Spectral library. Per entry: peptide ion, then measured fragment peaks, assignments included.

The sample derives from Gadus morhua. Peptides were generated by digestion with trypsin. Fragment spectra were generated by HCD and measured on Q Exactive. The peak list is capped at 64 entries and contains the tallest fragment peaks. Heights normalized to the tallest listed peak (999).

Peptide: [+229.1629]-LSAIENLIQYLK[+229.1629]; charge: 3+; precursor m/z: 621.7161
120.081	83	?
125.226	33	?
125.235	30	?
125.245	78	?
125.255	29	?
125.264	35	?
125.274	27	?
125.282	54	?
125.285	46	?
125.303	52	?
136.075	80	Imm-Y
172.096	100	?
184.073	60	?
200.139	30	?
215.139	27	?
226.082	73	internal EN-H2O
230.170	444	intact tag
242.149	53	internal IQ
244.092	63	internal EN
247.107	41	?
248.180	223	?
263.191	85	?
264.134	36	?
302.170	28	?
343.253	79	b1
372.228	38	?
376.275	623	y1
381.738	71	?
430.285	61	b2
433.296	114	?
447.327	31	?
473.327	31	a3
485.791	63	?
489.359	490	y2
500.905	27	?
501.060	50	?
501.322	325	b3
523.343	29	?
546.380	83	?
586.411	39	a4
603.392	34	?
614.406	436	b4
617.417	78	?
641.417	120	?
652.422	419	y3
672.375	95	?
689.415	29	?
715.454	35	a5
743.449	491	b5
754.500	99	?
762.471	65	y4-H2O
763.453	190	y4-NH3
780.480	389	y4
785.458	98	?
829.495	84	a6
856.488	33	?
857.491	999	b6
893.565	65	y5
898.542	80	?
942.580	76	a7
970.575	332	b7
1029.581	27	?
1046.609	36	?
1083.658	61	b8
Reliability: firm

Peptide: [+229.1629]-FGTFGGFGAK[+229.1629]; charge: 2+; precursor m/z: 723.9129
110.072	177	?
120.081	214	Imm-F
125.222	38	?
125.240	58	?
125.278	38	?
125.298	38	?
136.076	57	?
159.092	39	?
173.149	60	?
175.119	41	?
176.160	53	?
186.153	49	?
188.160	74	?
229.167	45	?
230.170	999	intact tag
247.177	34	?
248.181	840	?
343.254	63	?
349.243	111	a1
376.275	344	y1
377.238	147	b1
390.200	43	?
434.260	91	b2
447.312	59	y2
473.328	96	?
477.323	64	?
501.042	33	?
504.291	33	?
504.334	176	y3
504.792	155	?
507.313	79	a3
535.307	131	b3
540.310	44	?
568.320	53	?
568.821	183	?
590.342	36	?
604.340	126	?
632.349	44	?
632.850	152	?
651.401	65	y4
654.381	65	a4
658.397	39	?
682.376	76	b4
689.476	36	?
708.424	71	y5
714.906	42	p-H2O^2+
739.398	68	b5
757.466	52	?
765.445	185	y6
796.419	103	b6
912.514	104	y7
915.495	70	a7
943.487	82	b7
1000.510	70	b8
1008.578	33	?
1013.561	45	y8
1043.551	34	?
1070.584	154	y9
1089.557	40	?
1217.651	91	?
1264.694	66	?
1288.689	121	?
1289.688	272	?
1291.698	311	?
Reliability: firm

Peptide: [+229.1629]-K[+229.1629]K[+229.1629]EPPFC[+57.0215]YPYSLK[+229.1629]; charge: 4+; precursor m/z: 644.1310
110.072	288	?
120.081	178	Imm-F
125.245	48	?
125.248	42	?
125.285	104	?
125.305	55	?
133.043	90	Imm-C(cam)
136.076	392	Imm-Y
159.092	46	?
175.119	52	?
230.170	456	intact tag
233.129	117	internal YP-CO
248.181	999	?
255.145	44	?
261.123	58	internal YP
358.581	45	b3^3+
376.276	430	y1
390.932	84	b4^3+
413.951	48	?
418.758	36	y5^2+
452.262	37	?
459.276	50	?
462.974	58	?
470.272	124	?
472.306	133	b6^3+
473.329	60	?
489.360	175	y2
495.313	177	?
501.058	36	?
515.983	40	?
516.318	297	?
523.371	41	?
525.650	195	b7^3+
528.298	37	?
537.369	165	b3^2+
540.337	37	?
549.668	58	?
570.672	56	?
576.392	437	y3
580.004	45	b8^3+
585.895	56	b4^2+
611.876	128	?
612.362	177	?
619.307	50	?
623.084	130	?
690.346	41	?
693.958	119	?
697.398	51	?
707.955	161	b6^2+
733.381	41	?
739.456	196	y4
742.467	269	?
748.407	60	?
759.367	38	?
773.973	207	?
777.377	77	?
787.971	247	b7^2+
821.941	58	?
836.509	366	y5
855.505	119	?
860.463	52	?
869.502	87	b8^2+
911.519	35	?
1073.731	61	b3
Reliability: firm

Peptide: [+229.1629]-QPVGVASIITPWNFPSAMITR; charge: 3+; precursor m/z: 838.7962
110.072	92	?
120.081	170	Imm-F
125.071	124	?
125.225	76	?
125.244	112	?
125.282	143	?
125.300	68	?
136.076	67	?
157.097	71	internal VG
159.092	183	Imm-W
171.113	66	internal VA
175.119	175	y1
215.139	159	internal IT
230.170	320	intact tag
248.181	262	?
256.129	67	internal PSA
256.144	243	internal PW-CO
284.139	283	internal PW
297.155	76	?
301.130	75	internal WN
306.189	104	?
330.233	82	a1
355.723	285	?
358.228	557	b1
376.276	202	?
387.169	93	internal PSAM
391.242	221	?
398.182	320	internal PWN
425.753	191	?
434.758	89	?
473.328	74	?
500.254	74	internal PSAMI
517.257	77	?
539.339	77	?
545.251	119	internal PWNF
554.350	362	b3
611.371	694	b4
678.360	87	y6
682.445	124	a5
685.409	99	?
704.393	102	?
710.440	564	b5
758.386	70	y7-NH3
775.413	946	y7
781.477	408	b6
840.513	73	a7
850.499	896	b7-H2O
868.509	962	b7
922.482	327	y8
953.599	83	a8
963.583	237	b8-H2O
981.593	411	b8
1019.499	72	y9-NH3
1036.526	395	y9
1094.677	167	b9
1195.725	114	b10
1222.603	176	y10
1302.635	81	y11-NH3
1319.656	999	y11
1376.676	103	?
1420.703	217	y12
1533.785	83	y13
1534.792	89	y13 13C
2004.214	75	?
Reliability: firm

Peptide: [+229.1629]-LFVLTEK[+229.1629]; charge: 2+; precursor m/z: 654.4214
110.072	468	?
120.081	323	Imm-F
125.224	37	?
125.242	84	?
125.246	34	?
125.262	49	?
125.281	91	?
125.300	64	?
136.076	169	?
159.092	131	?
167.093	31	?
173.150	50	?
175.119	68	?
176.160	43	?
183.149	38	?
186.153	46	?
187.144	46	?
188.160	57	?
197.409	41	?
197.414	51	?
213.087	57	?
229.167	37	?
230.170	874	intact tag
247.178	31	?
248.181	999	?
315.259	115	a1
329.239	33	?
343.255	238	b1
345.197	39	?
376.276	396	y1
443.282	34	?
444.266	60	?
445.297	29	?
473.328	35	?
490.323	210	b2
501.050	55	?
505.318	86	y2
519.280	34	?
557.350	78	?
561.397	45	a3
589.392	151	b3
590.318	77	?
602.373	38	?
606.367	126	y3
616.370	89	?
618.379	53	?
658.914	29	?
670.434	30	?
672.912	77	?
702.476	88	b4
703.402	49	?
719.451	135	y4
741.442	32	?
799.478	34	?
803.524	39	b5
818.519	63	y5
932.508	35	?
932.567	30	b6
965.588	133	y6
1078.671	40	?
1149.712	62	?
1150.709	116	?
1152.718	83	?
1153.719	114	?
Reliability: firm

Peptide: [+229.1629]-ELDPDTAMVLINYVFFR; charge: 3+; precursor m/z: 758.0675
120.081	104	Imm-F
125.243	81	?
125.280	45	?
125.283	32	?
125.299	29	?
136.076	31	Imm-Y
155.070	41	?
159.092	28	?
175.119	168	y1
184.073	29	?
185.165	31	internal VL-CO
198.125	45	?
199.180	52	internal LI-CO
203.121	32	?
213.087	76	internal DP
213.160	33	internal VL
227.175	33	internal LI
228.134	78	internal IN
230.170	104	intact tag
248.180	61	?
250.118	53	internal NY-CO
267.149	44	?
278.113	65	internal NY
296.124	253	?
305.160	75	y2-NH3
322.187	61	y2
341.218	50	internal LIN
359.212	73	b1
376.275	47	?
377.181	67	internal NYV
391.197	77	internal INY
400.205	42	?
427.726	27	?
432.718	32	?
436.731	27	?
441.723	232	?
450.728	133	?
452.229	62	y3-NH3
469.255	147	y3
472.296	84	b2
477.242	279	?
486.248	65	?
501.055	39	?
551.767	28	?
568.324	104	y4
586.320	30	?
587.323	999	b3
685.445	41	?
731.387	122	y5
799.403	283	b5
828.403	34	y6-NH3
845.429	326	y6
882.440	265	b6-H2O
900.451	134	b6
927.461	28	?
943.493	60	a7
953.477	85	b7-H2O
958.514	332	y7
971.487	471	b7
1071.597	317	y8
1102.527	235	b8
1170.665	119	y9
1201.595	48	b9
1301.706	49	y10
Reliability: firm